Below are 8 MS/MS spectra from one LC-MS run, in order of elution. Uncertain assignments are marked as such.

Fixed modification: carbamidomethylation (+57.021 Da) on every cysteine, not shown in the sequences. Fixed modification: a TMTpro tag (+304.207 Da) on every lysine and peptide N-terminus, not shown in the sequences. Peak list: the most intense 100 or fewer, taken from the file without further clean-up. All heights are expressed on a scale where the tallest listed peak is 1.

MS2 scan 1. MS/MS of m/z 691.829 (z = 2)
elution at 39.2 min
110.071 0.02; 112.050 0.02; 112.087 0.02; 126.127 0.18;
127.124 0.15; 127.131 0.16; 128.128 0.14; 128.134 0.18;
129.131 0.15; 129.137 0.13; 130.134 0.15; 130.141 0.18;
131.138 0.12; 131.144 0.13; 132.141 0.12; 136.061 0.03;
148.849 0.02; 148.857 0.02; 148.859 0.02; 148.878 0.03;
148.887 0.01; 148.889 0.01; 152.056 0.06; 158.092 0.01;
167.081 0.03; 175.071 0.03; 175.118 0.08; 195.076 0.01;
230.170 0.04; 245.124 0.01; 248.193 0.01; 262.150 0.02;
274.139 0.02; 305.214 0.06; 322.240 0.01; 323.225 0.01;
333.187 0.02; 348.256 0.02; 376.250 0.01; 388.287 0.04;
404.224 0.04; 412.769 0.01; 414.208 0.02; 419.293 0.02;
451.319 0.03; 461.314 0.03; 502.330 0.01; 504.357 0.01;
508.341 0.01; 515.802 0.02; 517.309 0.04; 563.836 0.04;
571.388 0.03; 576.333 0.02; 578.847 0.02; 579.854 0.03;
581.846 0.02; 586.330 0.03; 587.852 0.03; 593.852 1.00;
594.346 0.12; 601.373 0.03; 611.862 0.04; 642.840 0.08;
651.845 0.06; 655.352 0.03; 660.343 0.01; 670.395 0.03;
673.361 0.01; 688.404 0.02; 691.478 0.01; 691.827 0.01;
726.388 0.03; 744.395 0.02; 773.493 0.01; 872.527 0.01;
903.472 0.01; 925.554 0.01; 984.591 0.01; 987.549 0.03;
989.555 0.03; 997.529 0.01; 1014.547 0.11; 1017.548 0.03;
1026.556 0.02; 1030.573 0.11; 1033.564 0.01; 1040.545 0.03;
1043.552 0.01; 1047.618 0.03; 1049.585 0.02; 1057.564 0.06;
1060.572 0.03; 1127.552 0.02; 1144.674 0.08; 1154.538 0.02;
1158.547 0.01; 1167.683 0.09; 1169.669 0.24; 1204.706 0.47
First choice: RAS[Phospho]S[Phospho]IAASR
Estimated confidence: highly likely
Annotated peaks: 112.09 [immonium R-NH3] | 126.13 [tag reporter] | 127.12 [tag reporter] | 127.13 [tag reporter] | 128.13 [tag reporter] | 128.13 [tag reporter] | 129.13 [tag reporter] | 129.14 [tag reporter] | 130.13 [tag reporter] | 130.14 [tag reporter] | 131.14 [tag reporter] | 131.14 [tag reporter] | 132.14 [tag reporter] | 158.09 [y1-NH3] | 175.12 [y1] | 245.12 [y2-NH3] | 262.15 [y2] | 305.21 [intact tag] | 333.19 [y3] | 404.22 [y4] | 461.31 [b1] | 504.36 [a2] | 517.31 [y5] | 586.33 [y6-H3PO4] | 601.37 [b3-H3PO4] | 642.84 [precursor-H3PO4^2+] | 691.83 [precursor^2+]

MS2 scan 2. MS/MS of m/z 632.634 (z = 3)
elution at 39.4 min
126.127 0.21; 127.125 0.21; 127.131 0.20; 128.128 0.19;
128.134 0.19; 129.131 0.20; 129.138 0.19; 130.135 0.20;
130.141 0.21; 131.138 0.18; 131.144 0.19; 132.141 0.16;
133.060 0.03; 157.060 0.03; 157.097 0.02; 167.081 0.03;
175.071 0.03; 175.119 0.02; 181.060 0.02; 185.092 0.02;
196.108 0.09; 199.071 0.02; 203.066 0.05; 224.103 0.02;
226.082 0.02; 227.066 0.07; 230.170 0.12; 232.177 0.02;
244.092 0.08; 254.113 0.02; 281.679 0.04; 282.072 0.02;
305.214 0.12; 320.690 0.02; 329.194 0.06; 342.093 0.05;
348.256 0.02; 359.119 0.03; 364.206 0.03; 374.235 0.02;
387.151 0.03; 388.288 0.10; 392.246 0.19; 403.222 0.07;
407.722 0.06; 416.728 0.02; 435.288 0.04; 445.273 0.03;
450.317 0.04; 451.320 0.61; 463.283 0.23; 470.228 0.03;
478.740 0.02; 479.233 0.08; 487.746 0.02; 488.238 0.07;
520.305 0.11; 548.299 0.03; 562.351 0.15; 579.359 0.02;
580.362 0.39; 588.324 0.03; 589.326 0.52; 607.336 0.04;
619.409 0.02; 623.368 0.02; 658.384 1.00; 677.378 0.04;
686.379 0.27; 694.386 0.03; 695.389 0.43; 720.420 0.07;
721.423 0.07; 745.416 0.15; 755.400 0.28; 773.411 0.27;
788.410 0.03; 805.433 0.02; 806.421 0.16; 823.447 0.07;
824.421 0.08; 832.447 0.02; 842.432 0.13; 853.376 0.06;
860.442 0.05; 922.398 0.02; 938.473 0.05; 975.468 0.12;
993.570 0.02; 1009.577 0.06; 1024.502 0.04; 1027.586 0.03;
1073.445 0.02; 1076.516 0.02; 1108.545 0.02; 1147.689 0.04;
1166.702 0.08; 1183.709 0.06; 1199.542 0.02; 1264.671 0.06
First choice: SAGS[Phospho]PSSDQDEK
Estimated confidence: highly likely
Annotated peaks: 126.13 [tag reporter] | 127.13 [tag reporter] | 127.13 [tag reporter] | 128.13 [tag reporter] | 128.13 [tag reporter] | 129.13 [tag reporter] | 129.14 [tag reporter] | 130.14 [tag reporter] | 130.14 [tag reporter] | 131.14 [tag reporter] | 131.14 [tag reporter] | 132.14 [tag reporter] | 157.06 [internal SS-H2O] | 157.10 [internal PS-CO] | 167.08 [internal PS-H2O] | 175.07 [internal SS] | 185.09 [internal PS] | 203.07 [internal SD] | 244.09 [internal DQ] | 281.68 [y2-H2O^2+] | 305.21 [intact tag] | 359.12 [internal DQD] | 387.15 [internal PSSD] | 392.25 [b1] | 403.22 [y4-H2O^2+] | 435.29 [a2] | 445.27 [b2-H2O] | 451.32 [y1] | 463.28 [b2] | 520.31 [b3] | 562.35 [y2-H2O] | 580.36 [y2] | 589.33 [b4-H3PO4] | 677.38 [y3-H2O] | 686.38 [b5-H3PO4] | 695.39 [y3] | 773.41 [b6-H3PO4] | 805.43 [y4-H2O] | 806.42 [y4-NH3] | 823.45 [y4] | 853.38 [b6-H2O] | 860.44 [b7-H3PO4] | 938.47 [y5] | 975.47 [b8-H3PO4] | 1073.45 [b8]

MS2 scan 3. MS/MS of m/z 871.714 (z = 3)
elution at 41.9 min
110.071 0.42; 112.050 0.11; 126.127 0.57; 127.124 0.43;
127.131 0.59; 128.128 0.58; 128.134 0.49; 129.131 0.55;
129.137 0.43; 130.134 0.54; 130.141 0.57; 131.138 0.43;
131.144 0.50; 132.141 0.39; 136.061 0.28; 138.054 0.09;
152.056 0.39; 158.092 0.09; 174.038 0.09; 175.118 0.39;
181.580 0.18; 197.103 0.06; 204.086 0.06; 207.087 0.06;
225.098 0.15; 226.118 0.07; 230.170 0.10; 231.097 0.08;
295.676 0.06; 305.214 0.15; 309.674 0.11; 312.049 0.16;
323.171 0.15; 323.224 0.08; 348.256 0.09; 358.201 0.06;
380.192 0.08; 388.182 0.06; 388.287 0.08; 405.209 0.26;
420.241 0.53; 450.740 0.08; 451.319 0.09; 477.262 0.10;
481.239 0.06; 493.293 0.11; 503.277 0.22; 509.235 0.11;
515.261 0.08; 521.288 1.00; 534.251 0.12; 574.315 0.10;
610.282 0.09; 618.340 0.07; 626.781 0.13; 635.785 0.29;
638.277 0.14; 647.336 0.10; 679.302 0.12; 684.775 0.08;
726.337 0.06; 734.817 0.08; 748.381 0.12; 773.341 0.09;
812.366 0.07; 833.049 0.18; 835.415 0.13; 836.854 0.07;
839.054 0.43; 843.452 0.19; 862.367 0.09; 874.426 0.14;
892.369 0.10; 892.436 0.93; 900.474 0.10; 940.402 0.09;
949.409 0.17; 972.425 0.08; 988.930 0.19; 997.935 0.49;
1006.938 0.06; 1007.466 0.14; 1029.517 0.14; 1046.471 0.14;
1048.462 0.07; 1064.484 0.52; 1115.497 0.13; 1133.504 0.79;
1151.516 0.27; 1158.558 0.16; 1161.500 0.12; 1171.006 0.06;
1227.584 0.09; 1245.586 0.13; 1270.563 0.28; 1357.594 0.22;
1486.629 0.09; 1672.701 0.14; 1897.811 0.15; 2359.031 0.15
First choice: DTPPQGEESHS[Phospho]GDGSTLETER
Estimated confidence: almost certain
Annotated peaks: 110.07 [immonium H] | 126.13 [tag reporter] | 127.12 [tag reporter] | 127.13 [tag reporter] | 128.13 [tag reporter] | 128.13 [tag reporter] | 129.13 [tag reporter] | 129.14 [tag reporter] | 130.13 [tag reporter] | 130.14 [tag reporter] | 131.14 [tag reporter] | 131.14 [tag reporter] | 132.14 [tag reporter] | 158.09 [y1-NH3] | 175.12 [y1] | 197.10 [internal SH-CO] | 207.09 [internal SH-H2O] | 225.10 [internal SH] | 226.12 [internal PQ] | 231.10 [internal ET] | 305.21 [intact tag] | 323.17 [internal PPQ] | 380.19 [internal PPQG] | 388.18 [y3-NH3] | 405.21 [y3] | 420.24 [b1] | 493.29 [a2] | 503.28 [b2-H2O] | 509.24 [internal PPQGE] | 521.29 [b2] | 534.25 [y4] | 618.34 [b3] | 635.79 [y12-H3PO4^2+] | 638.28 [internal PPQGEE] | 647.34 [y5] | 679.30 [y13-H3PO4^2+] | 684.78 [y12^2+] | 726.34 [b11-H3PO4^2+] | 748.38 [y6] | 812.37 [b13-H3PO4^2+] | 835.42 [y7] | 836.85 [y16-H3PO4^2+] | 839.05 [precursor-H3PO4^3+] | 843.45 [b5] | 874.43 [y8-H2O] | 892.44 [y8] | 900.47 [b6] | 949.41 [y18-H3PO4^2+] | 997.94 [y19-H3PO4^2+] | 1007.47 [y9] | 1029.52 [b7] | 1046.47 [y10-H2O] | 1048.46 [y20-H3PO4^2+] | 1064.48 [y10] | 1133.50 [y11-H3PO4] | 1158.56 [b8] | 1227.58 [b9-H2O] | 1245.59 [b9] | 1270.56 [y12-H3PO4] | 1357.59 [y13-H3PO4] | 1486.63 [y14-H3PO4] | 1672.70 [y16-H3PO4] | 1897.81 [y18-H3PO4]

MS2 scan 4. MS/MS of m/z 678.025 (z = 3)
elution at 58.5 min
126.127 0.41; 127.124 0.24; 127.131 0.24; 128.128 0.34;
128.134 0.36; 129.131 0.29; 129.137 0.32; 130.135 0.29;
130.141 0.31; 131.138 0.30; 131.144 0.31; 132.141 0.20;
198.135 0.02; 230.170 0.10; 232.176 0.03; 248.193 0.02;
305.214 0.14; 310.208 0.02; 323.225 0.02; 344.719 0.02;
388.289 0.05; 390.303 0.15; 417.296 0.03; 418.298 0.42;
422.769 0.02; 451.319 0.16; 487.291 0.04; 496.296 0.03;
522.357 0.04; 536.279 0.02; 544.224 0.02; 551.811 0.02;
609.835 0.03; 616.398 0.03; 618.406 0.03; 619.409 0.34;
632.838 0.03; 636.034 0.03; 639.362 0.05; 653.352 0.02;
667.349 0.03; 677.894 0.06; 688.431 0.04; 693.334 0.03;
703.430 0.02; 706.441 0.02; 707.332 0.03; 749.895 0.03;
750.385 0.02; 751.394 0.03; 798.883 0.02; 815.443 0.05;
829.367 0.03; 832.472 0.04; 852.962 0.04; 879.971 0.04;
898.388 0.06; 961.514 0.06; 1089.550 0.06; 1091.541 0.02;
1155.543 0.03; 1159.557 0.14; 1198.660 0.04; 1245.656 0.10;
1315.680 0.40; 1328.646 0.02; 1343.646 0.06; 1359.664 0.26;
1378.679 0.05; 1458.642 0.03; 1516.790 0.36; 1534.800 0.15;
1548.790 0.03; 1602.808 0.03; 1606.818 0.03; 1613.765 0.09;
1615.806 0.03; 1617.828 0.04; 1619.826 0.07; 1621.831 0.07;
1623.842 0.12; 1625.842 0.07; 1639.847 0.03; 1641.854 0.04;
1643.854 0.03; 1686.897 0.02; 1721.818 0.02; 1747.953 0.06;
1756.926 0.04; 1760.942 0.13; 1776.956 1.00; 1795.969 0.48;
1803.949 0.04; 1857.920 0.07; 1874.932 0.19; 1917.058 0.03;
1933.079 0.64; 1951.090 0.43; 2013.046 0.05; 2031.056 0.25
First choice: LPTSEEERS[Phospho]PAK
Estimated confidence: almost certain
Annotated peaks: 126.13 [tag reporter] | 127.12 [tag reporter] | 127.13 [tag reporter] | 128.13 [tag reporter] | 128.13 [tag reporter] | 129.13 [tag reporter] | 129.14 [tag reporter] | 130.14 [tag reporter] | 130.14 [tag reporter] | 131.14 [tag reporter] | 131.14 [tag reporter] | 132.14 [tag reporter] | 305.21 [intact tag] | 310.21 [y3^2+] | 344.72 [y4-H3PO4^2+] | 390.30 [a1] | 418.30 [b1] | 422.77 [y5-H3PO4^2+] | 451.32 [y1] | 487.29 [y6-H3PO4^2+] | 522.36 [y2] | 536.28 [y6^2+] | 544.22 [internal PTSEE] | 551.81 [y7-H3PO4^2+] | 616.40 [b3] | 619.41 [y3] | 688.43 [y4-H3PO4] | 703.43 [b4] | 707.33 [b9^2+] | 798.88 [y11-H2O^2+] | 832.47 [b5] | 961.51 [b6] | 1315.68 [b9-H3PO4] | 1516.79 [y11-H3PO4]

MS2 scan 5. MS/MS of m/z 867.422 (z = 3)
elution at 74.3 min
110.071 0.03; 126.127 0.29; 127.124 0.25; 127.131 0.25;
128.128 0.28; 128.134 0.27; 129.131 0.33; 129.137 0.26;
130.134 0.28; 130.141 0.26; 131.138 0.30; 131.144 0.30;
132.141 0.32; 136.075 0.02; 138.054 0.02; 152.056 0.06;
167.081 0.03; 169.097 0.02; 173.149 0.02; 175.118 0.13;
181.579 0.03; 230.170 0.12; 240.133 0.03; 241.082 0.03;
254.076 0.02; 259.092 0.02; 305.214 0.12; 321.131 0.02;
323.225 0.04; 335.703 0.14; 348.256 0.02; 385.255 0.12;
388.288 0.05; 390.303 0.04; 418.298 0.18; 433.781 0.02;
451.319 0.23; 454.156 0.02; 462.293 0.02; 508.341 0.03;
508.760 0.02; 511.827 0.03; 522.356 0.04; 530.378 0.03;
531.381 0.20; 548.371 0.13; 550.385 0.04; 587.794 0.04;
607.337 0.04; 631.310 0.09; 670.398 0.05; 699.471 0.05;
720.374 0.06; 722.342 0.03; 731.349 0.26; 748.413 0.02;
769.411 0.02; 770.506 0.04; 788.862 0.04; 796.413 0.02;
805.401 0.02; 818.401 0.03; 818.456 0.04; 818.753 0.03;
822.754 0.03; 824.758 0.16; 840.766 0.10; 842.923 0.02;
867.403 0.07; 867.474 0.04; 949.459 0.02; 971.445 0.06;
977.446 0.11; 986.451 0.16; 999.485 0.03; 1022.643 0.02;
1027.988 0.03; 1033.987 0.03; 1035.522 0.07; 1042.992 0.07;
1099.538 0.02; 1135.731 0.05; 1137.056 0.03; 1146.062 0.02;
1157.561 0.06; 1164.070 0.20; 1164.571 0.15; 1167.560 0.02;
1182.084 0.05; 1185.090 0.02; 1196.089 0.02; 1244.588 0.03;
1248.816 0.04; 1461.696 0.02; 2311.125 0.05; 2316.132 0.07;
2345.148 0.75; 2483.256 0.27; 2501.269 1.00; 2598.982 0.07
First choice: LLPAASS[Phospho]DAESGTGSSDREPIR
Estimated confidence: about even
Alternatives: LLPAAS[Phospho]SDAESGTGSSDREPIR - about even
Annotated peaks for the leading candidate: 126.13 [tag reporter] | 127.12 [tag reporter] | 127.13 [tag reporter] | 128.13 [tag reporter] | 128.13 [tag reporter] | 129.13 [tag reporter] | 129.14 [tag reporter] | 130.13 [tag reporter] | 130.14 [tag reporter] | 131.14 [tag reporter] | 131.14 [tag reporter] | 132.14 [tag reporter] | 175.12 [y1] | 240.13 [internal PAA] | 305.21 [intact tag] | 335.70 [y5^2+] | 385.26 [y3] | 390.30 [a1] | 418.30 [b1] | 508.76 [y9^2+] | 531.38 [b2] | 587.79 [y11^2+] | 631.31 [y12^2+] | 670.40 [y5] | 699.47 [b4] | 722.34 [y14-H2O^2+] | 731.35 [y14^2+] | 770.51 [b5] | 788.86 [y15^2+] | 986.45 [y20-H3PO4^2+] | 999.49 [y9-NH3] | 1042.99 [y21-H3PO4^2+] | 1099.54 [y10-H2O] | 1157.56 [y11-NH3] | 1244.59 [y12-NH3] | 1461.70 [y14]

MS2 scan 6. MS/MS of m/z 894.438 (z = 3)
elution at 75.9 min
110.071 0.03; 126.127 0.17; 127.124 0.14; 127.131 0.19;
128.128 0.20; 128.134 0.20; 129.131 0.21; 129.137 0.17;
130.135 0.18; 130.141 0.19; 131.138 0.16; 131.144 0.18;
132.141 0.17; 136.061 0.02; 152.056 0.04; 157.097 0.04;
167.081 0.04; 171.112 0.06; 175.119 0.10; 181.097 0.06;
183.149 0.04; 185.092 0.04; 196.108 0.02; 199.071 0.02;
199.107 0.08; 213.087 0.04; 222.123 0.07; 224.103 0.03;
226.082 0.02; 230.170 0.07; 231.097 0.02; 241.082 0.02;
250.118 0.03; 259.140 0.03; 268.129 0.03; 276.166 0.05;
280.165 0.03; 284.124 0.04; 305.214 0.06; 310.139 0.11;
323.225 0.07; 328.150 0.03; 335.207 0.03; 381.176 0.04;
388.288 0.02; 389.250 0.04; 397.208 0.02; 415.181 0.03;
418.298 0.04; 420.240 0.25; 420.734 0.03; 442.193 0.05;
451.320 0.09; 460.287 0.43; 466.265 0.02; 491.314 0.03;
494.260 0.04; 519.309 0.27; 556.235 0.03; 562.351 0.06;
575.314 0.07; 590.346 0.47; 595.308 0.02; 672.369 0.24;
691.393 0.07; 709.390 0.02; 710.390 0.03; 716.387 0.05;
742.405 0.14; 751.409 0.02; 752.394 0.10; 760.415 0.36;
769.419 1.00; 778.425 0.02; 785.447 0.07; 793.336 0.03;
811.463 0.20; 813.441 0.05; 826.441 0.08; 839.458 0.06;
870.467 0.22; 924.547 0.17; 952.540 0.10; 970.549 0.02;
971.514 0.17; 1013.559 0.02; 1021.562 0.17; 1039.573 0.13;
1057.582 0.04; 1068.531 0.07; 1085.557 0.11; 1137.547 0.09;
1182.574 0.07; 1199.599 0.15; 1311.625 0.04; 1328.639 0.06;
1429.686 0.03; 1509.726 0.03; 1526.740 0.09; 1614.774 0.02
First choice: DVATS[Phospho]PISPTENNTTPPDALTR
Estimated confidence: more likely than not
Alternatives: DVATSPIS[Phospho]PTENNTTPPDALTR - less likely
Annotated peaks for the leading candidate: 126.13 [tag reporter] | 127.12 [tag reporter] | 127.13 [tag reporter] | 128.13 [tag reporter] | 128.13 [tag reporter] | 129.13 [tag reporter] | 129.14 [tag reporter] | 130.14 [tag reporter] | 130.14 [tag reporter] | 131.14 [tag reporter] | 131.14 [tag reporter] | 132.14 [tag reporter] | 157.10 [internal SP-CO] | 167.08 [internal SP-H2O] | 171.11 [internal VA] | 175.12 [y1] | 181.10 [internal PT-H2O] | 185.09 [internal SP] | 199.11 [internal PT] | 213.09 [internal PD] | 231.10 [internal TE] | 259.14 [y2-NH3] | 276.17 [y2] | 284.12 [internal PDA] | 305.21 [intact tag] | 310.14 [internal PPD] | 328.15 [internal PTE] | 381.18 [internal PPDA] | 389.25 [y3] | 397.21 [internal TTPP] | 415.18 [internal SPTE] | 420.24 [b1] | 442.19 [internal PTEN] | 460.29 [y4] | 491.31 [a2] | 494.26 [internal PPDAL] | 519.31 [b2] | 556.24 [internal PTENN] | 562.35 [a3] | 575.31 [y5] | 590.35 [b3] | 595.31 [internal PPDALT] | 672.37 [y6] | 691.39 [b4] | 751.41 [y7-H2O] | 752.39 [y7-NH3] | 760.42 [b5-H3PO4] | 769.42 [y7] | 870.47 [y8] | 970.55 [b7-H3PO4] | 971.51 [y9] | 1057.58 [b8-H3PO4] | 1068.53 [b7] | 1085.56 [y10] | 1137.55 [b8-H2O] | 1182.57 [y11-NH3] | 1199.60 [y11] | 1311.63 [y12-NH3] | 1328.64 [y12] | 1429.69 [y13] | 1509.73 [y14-NH3] | 1526.74 [y14]

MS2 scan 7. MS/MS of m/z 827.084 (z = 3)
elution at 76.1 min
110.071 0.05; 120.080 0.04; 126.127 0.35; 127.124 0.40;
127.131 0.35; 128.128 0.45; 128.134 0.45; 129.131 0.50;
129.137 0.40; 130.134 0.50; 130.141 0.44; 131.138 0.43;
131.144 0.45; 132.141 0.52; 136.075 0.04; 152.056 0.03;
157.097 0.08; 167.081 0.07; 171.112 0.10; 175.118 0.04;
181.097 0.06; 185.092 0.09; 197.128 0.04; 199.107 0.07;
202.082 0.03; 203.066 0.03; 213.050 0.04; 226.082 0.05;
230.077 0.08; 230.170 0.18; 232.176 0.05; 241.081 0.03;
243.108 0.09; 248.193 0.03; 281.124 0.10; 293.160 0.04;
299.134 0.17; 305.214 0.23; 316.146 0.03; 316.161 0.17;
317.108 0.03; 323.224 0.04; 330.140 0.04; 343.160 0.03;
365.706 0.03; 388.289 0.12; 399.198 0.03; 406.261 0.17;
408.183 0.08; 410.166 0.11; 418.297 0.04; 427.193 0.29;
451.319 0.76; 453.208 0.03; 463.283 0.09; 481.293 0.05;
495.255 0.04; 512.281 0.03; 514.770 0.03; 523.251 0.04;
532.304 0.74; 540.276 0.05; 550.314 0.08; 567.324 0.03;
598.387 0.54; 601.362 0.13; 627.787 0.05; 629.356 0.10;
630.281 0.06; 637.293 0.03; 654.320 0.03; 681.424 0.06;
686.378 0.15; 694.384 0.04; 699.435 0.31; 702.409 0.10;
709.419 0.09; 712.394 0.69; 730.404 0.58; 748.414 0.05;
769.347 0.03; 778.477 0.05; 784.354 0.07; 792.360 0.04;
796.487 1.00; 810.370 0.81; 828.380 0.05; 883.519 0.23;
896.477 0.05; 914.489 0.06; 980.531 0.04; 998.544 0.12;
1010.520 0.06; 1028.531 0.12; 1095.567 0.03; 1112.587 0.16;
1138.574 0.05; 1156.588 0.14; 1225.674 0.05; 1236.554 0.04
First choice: TGS[Phospho]PTPSNQLNDSPTFK
Estimated confidence: highly likely
Annotated peaks: 120.08 [immonium F] | 126.13 [tag reporter] | 127.12 [tag reporter] | 127.13 [tag reporter] | 128.13 [tag reporter] | 128.13 [tag reporter] | 129.13 [tag reporter] | 129.14 [tag reporter] | 130.13 [tag reporter] | 130.14 [tag reporter] | 131.14 [tag reporter] | 131.14 [tag reporter] | 132.14 [tag reporter] | 157.10 [internal PS-CO] | 167.08 [internal PS-H2O] | 171.11 [internal PT-CO] | 181.10 [internal PT-H2O] | 185.09 [internal PS] | 199.11 [internal PT] | 202.08 [internal SN] | 203.07 [internal DS] | 230.08 [internal ND] | 243.11 [internal NQ] | 281.12 [internal PSN-H2O] | 299.13 [internal PSN] | 305.21 [intact tag] | 317.11 [internal NDS] | 330.14 [internal SNQ] | 343.16 [internal LND] | 406.26 [b1] | 427.19 [internal PSNQ] | 451.32 [y1] | 463.28 [b2] | 532.30 [b3-H3PO4] | 540.28 [internal PSNQL] | 598.39 [y2] | 629.36 [b4-H3PO4] | 630.28 [b3] | 654.32 [internal PSNQLN] | 681.42 [y3-H2O] | 699.44 [y3] | 730.40 [b5-H3PO4] | 778.48 [y4-H2O] | 796.49 [y4] | 810.37 [b5-H2O] | 883.52 [y5] | 914.49 [b7-H3PO4] | 980.53 [y6-H2O] | 998.54 [y6] | 1028.53 [b8-H3PO4] | 1095.57 [y7-NH3] | 1112.59 [y7] | 1156.59 [b9-H3PO4] | 1225.67 [y8] | 1236.55 [b9-H2O]

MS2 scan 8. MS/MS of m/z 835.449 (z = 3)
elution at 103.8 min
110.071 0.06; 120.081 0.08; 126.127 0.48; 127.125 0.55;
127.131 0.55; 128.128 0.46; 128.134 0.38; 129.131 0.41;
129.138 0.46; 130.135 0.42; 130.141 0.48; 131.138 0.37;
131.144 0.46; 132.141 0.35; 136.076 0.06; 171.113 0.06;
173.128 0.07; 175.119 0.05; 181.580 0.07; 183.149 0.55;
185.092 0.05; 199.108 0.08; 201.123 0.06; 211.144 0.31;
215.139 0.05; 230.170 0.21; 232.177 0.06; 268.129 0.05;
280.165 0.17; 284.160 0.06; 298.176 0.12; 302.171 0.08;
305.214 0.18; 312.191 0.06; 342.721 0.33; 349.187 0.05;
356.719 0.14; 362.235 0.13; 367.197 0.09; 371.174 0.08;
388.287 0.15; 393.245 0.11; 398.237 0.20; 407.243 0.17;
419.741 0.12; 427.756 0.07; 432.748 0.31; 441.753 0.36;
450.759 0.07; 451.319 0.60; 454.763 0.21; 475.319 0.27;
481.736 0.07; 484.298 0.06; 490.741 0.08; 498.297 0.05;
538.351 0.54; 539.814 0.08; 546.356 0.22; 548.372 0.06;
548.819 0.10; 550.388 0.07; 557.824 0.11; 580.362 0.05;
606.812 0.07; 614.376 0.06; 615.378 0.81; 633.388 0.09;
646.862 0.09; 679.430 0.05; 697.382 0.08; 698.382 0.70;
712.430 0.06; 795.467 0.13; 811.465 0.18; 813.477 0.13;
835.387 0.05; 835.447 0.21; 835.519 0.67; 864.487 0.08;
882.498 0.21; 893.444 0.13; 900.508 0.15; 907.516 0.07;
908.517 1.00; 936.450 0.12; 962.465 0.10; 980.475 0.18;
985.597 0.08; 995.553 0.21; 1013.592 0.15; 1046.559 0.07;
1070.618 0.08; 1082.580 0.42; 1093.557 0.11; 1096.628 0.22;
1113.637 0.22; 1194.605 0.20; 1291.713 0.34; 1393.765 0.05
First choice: GLAS[Phospho]PTSITPISSPLCSK
Estimated confidence: almost certain
Annotated peaks: 126.13 [tag reporter] | 127.13 [tag reporter] | 127.13 [tag reporter] | 128.13 [tag reporter] | 128.13 [tag reporter] | 129.13 [tag reporter] | 129.14 [tag reporter] | 130.14 [tag reporter] | 130.14 [tag reporter] | 131.14 [tag reporter] | 131.14 [tag reporter] | 132.14 [tag reporter] | 171.11 [internal PT-CO] | 173.13 [internal SI-CO] | 183.15 [internal PI-CO] | 185.09 [internal SP] | 199.11 [internal PT] | 201.12 [internal SI] | 211.14 [internal PI] | 215.14 [internal IT] | 280.17 [internal PIS-H2O] | 284.16 [internal TSI-H2O] | 298.18 [internal PIS] | 302.17 [internal TSI] | 305.21 [intact tag] | 312.19 [internal ITP] | 362.24 [b1] | 371.17 [internal PLC] | 451.32 [y1] | 454.76 [y5^2+] | 475.32 [b2] | 538.35 [y2] | 546.36 [b3] | 615.38 [b4-H3PO4] | 646.86 [y9^2+] | 697.38 [y10^2+] | 698.38 [y3] | 712.43 [b5-H3PO4] | 811.47 [y4] | 813.48 [b6-H3PO4] | 835.45 [precursor^3+] | 893.44 [b6-H2O] | 900.51 [b7-H3PO4] | 908.52 [y5] | 980.48 [b7-H2O] | 995.55 [y6] | 1013.59 [b8-H3PO4] | 1082.58 [y7] | 1093.56 [b8-H2O] | 1194.61 [b9-H2O] | 1393.77 [y10]

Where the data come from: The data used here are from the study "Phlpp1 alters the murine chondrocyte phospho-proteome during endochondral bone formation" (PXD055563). Species: Mus musculus. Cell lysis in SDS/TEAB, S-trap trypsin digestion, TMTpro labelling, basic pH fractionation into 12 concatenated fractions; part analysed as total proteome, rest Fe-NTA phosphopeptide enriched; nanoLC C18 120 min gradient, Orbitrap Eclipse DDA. Conditions of this sample: material: chondrocytes; extract: phosphopeptide enriched (Fe-NTA); fraction: 08. Proteins were cut into peptides with trypsin.